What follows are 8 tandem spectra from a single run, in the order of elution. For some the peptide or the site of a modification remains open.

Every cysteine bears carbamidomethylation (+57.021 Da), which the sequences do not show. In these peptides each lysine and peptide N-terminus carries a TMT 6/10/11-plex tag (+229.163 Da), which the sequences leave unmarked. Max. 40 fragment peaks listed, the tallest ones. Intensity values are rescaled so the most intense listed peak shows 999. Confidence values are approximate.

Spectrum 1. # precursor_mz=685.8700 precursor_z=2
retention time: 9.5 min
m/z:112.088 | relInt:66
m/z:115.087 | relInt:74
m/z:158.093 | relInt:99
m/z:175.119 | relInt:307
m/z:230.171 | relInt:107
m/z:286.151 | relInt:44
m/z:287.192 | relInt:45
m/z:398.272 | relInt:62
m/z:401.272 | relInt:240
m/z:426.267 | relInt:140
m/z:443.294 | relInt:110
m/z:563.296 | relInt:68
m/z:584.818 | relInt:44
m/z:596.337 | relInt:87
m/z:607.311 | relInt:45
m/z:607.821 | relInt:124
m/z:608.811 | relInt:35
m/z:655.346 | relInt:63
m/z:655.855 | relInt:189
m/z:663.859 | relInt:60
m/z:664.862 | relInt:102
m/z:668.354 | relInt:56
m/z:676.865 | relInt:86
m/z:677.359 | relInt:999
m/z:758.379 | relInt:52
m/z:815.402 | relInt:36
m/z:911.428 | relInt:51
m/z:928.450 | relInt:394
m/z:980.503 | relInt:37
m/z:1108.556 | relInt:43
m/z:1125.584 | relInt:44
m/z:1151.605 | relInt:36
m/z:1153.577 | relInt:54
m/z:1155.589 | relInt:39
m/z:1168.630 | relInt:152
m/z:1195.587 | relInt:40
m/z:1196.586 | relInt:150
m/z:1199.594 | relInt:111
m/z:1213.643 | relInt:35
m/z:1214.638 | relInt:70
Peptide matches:
#1 GRP[Oxidation]GP[Oxidation]P[Oxidation]GTAGAR (favoured)
Peaks accounted for: Imm-R-NH3 = 112.088, y1-NH3 = 158.093, y1 = 175.119, intact tag = 230.171, y3-NH3 = 286.151, b1 = 287.192, b2-NH3 = 426.267, b2 = 443.294, b10 2+ = 563.296, b4-NH3 = 596.337, precursor-H2O 2+ = 676.865, precursor-NH3 2+ = 677.359, y8 = 758.379, y9 = 815.402, y10-NH3 = 911.428, y10 = 928.450, b8-NH3 = 980.503, b10-NH3 = 1108.556, b10 = 1125.584

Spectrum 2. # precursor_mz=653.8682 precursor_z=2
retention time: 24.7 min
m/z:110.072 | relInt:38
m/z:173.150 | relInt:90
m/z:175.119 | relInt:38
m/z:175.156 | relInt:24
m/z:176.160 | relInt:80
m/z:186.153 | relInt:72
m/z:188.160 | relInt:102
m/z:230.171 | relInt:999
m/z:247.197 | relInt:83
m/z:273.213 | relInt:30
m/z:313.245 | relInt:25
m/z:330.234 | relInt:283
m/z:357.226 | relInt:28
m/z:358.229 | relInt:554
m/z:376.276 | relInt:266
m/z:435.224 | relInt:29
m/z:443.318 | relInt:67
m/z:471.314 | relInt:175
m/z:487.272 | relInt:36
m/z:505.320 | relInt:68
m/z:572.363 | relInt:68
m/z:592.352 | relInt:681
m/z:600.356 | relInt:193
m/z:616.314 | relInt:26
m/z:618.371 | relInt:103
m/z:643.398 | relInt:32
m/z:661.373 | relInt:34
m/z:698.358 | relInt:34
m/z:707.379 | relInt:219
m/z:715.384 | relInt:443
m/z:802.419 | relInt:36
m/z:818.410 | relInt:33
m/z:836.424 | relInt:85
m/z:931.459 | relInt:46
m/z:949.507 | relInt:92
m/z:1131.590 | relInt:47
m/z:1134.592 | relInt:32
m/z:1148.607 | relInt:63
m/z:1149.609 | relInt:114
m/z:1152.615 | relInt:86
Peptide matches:
#1 QLEN[Deamidated]SEK (secure)
Peaks accounted for: intact tag = 230.171, a1 = 330.234, b1 = 358.229, y1 = 376.276, a2 = 443.318, b2 = 471.314, y2 = 505.320, a3 = 572.363, y3 = 592.352, b3 = 600.356, b4-NH3 = 698.358, y4 = 707.379, b4 = 715.384, b5 = 802.419, y5-H2O = 818.410, y5 = 836.424, b6 = 931.459, y6 = 949.507

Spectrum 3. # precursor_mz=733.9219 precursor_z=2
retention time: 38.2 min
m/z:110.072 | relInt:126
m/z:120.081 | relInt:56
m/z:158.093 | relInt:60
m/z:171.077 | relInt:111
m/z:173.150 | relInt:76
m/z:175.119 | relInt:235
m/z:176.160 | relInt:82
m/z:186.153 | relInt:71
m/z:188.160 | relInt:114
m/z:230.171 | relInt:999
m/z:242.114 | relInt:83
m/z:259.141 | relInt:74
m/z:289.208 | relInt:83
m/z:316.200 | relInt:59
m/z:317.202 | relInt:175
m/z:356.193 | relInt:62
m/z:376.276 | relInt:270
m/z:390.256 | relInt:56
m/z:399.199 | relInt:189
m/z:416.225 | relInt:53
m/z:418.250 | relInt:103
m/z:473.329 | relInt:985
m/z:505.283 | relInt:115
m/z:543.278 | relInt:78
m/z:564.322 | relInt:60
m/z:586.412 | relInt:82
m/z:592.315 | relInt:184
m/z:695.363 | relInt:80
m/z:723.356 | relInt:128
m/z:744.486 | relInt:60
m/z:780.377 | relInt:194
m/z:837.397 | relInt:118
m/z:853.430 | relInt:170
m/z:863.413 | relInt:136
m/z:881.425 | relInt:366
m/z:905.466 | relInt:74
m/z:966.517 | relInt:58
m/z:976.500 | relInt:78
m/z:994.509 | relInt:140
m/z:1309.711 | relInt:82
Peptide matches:
#1 STSSMGTLPK (secure)
Peaks accounted for: intact tag = 230.171, a1 = 289.208, b1 = 317.202, y1 = 376.276, a2 = 390.256, b2 = 418.250, y2 = 473.329, b3 = 505.283, a4 = 564.322, y3 = 586.412, b4 = 592.315, a5 = 695.363, b5 = 723.356, y5 = 744.486, b6 = 780.377, a7 = 853.430, b7-H2O = 863.413, b7 = 881.425, a8 = 966.517, b8-H2O = 976.500, b8 = 994.509

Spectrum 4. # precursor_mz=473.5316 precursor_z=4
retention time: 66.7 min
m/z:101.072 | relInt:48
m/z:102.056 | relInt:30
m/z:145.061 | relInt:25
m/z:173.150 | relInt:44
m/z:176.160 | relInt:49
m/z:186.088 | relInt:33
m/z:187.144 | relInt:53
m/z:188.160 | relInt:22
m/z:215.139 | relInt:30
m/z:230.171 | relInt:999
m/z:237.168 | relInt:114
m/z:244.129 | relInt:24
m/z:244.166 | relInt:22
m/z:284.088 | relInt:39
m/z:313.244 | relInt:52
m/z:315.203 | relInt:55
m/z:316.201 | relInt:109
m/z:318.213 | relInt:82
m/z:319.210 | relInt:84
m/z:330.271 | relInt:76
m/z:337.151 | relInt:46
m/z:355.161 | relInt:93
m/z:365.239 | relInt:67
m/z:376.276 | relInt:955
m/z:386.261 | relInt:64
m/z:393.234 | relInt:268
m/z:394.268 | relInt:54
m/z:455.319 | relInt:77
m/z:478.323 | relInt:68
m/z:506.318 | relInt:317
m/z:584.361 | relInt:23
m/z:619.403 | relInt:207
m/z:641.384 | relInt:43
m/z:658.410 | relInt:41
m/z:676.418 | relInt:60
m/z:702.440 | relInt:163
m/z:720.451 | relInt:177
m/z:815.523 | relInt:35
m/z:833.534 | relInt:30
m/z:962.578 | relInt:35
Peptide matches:
#1 YILTIEN[Deamidated]GVGQPK (probable)
Peaks accounted for: Imm-Q = 101.072, Imm-E = 102.056, int(GQ) = 186.088, int(LT-CO) = 187.144, int(LT) = 215.139, intact tag = 230.171, y2 2+ = 237.168, a1 = 365.239, y1 = 376.276, b1 = 393.234, y2-H2O = 455.319, a2 = 478.323, b2 = 506.318, y3-NH3 = 584.361, b3 = 619.403, y4-NH3 = 641.384, y4 = 658.410, b4-H2O = 702.440, b4 = 720.451, b5-H2O = 815.523, b5 = 833.534, b6 = 962.578

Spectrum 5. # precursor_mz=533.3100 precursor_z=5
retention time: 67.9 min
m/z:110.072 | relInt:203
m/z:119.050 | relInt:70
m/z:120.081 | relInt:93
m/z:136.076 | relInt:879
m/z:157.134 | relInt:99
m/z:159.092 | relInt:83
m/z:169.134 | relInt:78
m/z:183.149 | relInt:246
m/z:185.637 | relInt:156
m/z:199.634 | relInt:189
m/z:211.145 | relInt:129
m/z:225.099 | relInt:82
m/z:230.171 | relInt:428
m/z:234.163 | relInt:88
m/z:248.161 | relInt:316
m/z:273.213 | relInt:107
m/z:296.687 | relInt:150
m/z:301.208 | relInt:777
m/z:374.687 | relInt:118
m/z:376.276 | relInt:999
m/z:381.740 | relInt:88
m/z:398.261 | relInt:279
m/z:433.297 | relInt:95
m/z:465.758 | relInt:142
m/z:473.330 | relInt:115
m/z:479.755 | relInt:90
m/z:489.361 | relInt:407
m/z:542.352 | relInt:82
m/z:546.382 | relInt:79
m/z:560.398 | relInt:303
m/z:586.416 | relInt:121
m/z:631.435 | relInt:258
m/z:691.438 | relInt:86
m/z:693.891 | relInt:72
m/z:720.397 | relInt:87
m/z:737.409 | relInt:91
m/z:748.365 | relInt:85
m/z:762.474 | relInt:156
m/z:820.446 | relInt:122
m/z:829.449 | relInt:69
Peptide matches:
#1 APPPVAYNPIHSPSYPLAAIK as its M+1 isotope (secure)
Peaks accounted for: Imm-H = 110.072, Imm-Y = 136.076, int(PI-CO) = 183.149, int(PI) = 211.145, int(HS) = 225.099, intact tag = 230.171, a1 = 273.213, b1 = 301.208, y1 = 376.276, b2 = 398.261, y2 = 489.361, y3 = 560.398, y4 = 631.435, b5 = 691.438, b11 2+ = 693.891, b12 2+ = 737.409, b6 = 762.474, b14-H2O 2+ = 820.446, b14 2+ = 829.449

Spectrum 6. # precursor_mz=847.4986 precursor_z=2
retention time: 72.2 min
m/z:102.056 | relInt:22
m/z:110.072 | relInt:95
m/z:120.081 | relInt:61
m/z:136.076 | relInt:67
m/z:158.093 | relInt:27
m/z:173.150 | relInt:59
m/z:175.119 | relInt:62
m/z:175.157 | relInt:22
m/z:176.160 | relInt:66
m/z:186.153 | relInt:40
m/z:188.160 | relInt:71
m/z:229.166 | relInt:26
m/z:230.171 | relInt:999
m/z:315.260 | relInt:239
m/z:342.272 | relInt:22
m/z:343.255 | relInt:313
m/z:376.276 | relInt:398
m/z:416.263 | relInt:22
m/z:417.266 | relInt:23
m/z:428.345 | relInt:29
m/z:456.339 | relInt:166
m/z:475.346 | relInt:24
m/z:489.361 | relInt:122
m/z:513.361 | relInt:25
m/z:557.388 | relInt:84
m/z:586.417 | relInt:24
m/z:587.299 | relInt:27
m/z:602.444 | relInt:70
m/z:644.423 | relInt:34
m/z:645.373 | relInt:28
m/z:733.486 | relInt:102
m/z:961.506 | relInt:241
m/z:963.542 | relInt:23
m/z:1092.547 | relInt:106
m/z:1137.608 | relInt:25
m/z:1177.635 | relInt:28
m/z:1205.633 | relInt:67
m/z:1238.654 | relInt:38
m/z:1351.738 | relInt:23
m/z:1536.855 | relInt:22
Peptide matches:
#1 ILTSSDDMLIK (secure)
Peaks accounted for: intact tag = 230.171, a1 = 315.260, b1 = 343.255, y1 = 376.276, a2 = 428.345, b2 = 456.339, y2 = 489.361, b3 = 557.388, y3 = 602.444, b4 = 644.423, y4 = 733.486, b7 = 961.506, y6 = 963.542, b8 = 1092.547, y8 = 1137.608, a9 = 1177.635, b9 = 1205.633, y9 = 1238.654, y10 = 1351.738

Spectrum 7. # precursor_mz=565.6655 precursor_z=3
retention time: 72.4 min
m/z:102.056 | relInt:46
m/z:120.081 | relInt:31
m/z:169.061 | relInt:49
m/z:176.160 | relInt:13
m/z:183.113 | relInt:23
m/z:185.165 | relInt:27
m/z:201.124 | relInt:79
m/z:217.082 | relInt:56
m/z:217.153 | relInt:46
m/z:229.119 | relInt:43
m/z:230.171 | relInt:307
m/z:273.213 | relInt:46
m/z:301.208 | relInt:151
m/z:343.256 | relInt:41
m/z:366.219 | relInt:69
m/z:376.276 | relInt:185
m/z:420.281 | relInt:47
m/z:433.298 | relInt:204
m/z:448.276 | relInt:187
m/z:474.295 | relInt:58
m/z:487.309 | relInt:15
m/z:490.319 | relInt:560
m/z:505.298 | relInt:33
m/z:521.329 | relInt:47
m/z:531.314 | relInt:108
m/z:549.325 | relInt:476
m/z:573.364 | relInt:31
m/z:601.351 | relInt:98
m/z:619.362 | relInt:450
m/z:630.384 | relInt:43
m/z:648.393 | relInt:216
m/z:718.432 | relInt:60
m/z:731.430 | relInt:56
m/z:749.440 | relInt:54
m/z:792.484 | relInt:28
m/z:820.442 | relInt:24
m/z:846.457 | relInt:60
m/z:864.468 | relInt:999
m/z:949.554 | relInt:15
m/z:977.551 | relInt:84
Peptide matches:
#1 AFTVTDLVEGGK (secure)
Peaks accounted for: Imm-E = 102.056, Imm-F = 120.081, int(TV-H2O) = 183.113, int(TV) = 201.124, int(TD) = 217.082, y2 2+ = 217.153, int(DL) = 229.119, intact tag = 230.171, a1 = 273.213, b1 = 301.208, y1 = 376.276, a2 = 420.281, y2 = 433.298, b2 = 448.276, y3 = 490.319, a3 = 521.329, b3-H2O = 531.314, b3 = 549.325, y4-H2O = 601.351, y4 = 619.362, b4-H2O = 630.384, b4 = 648.393, y5 = 718.432, b5-H2O = 731.430, b5 = 749.440, b6-H2O = 846.457, b6 = 864.468, a7 = 949.554, b7 = 977.551

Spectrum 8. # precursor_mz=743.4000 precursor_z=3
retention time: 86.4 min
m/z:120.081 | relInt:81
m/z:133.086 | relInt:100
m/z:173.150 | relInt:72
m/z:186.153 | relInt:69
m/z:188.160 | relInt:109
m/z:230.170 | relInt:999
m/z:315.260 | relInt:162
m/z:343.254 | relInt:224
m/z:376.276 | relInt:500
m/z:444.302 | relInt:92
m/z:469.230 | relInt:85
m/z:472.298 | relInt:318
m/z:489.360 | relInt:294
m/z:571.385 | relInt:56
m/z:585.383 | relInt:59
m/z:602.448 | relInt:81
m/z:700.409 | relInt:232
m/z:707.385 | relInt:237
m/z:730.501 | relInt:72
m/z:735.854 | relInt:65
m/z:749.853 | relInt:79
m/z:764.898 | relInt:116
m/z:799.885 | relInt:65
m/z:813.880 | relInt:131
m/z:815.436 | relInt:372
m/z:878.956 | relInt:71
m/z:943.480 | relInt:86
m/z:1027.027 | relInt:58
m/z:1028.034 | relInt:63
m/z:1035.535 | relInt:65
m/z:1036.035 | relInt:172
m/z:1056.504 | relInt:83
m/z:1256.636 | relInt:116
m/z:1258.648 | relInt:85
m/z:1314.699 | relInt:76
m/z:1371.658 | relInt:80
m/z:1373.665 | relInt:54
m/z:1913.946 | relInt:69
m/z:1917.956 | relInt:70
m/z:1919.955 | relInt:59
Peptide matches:
#1 LELDDVTSNMEQIIK plus a sodium ion in place of a proton (+21.982 Da), site not determined (probable)
Peaks accounted for: intact tag = 230.170, a1 = 315.260, b1 = 343.254, y1 = 376.276, a2 = 444.302, b2 = 472.298, y2 = 489.360, b3 = 585.383, y3 = 602.448, b4 = 700.409, y10 2+ = 707.385, y4 = 730.501, y11 2+ = 764.898, b5 = 815.436, y13 2+ = 878.956, y14 2+ = 943.480, y9 = 1314.699

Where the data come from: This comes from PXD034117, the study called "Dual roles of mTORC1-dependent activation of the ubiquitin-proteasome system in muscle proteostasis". This one is from Mus musculus. Sample conditions: material: skeletal muscle. Proteolysis: trypsin. The mass spectrometer used for acquisition was Q Exactive HF.